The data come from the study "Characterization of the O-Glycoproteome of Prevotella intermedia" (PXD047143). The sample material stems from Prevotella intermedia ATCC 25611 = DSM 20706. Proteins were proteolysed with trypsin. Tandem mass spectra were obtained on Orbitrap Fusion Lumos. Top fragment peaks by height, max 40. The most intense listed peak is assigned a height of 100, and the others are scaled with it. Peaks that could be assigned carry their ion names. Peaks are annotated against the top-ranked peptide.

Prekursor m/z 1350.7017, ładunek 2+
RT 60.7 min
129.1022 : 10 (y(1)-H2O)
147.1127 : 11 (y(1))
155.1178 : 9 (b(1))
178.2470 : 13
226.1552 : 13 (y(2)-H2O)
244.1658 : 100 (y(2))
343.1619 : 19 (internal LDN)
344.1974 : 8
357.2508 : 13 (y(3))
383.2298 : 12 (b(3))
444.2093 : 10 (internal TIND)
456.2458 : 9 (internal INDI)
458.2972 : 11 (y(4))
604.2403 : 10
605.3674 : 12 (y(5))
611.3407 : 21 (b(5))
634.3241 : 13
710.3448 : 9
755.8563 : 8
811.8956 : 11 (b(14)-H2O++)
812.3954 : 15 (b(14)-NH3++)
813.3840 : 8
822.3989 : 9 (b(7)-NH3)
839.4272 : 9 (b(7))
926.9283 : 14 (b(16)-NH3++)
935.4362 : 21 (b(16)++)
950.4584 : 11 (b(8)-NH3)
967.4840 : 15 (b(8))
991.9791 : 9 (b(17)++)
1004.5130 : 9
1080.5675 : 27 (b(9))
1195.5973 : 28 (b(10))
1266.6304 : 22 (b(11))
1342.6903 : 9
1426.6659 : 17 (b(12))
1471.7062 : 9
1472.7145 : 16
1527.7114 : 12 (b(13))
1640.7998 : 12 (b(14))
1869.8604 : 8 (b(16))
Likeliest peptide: (+26.02)-KLDLDNNQLDAC(+57.02)TINDILFTIPK (confidence 45%)
Precursor neutral mass: 2699.389 Da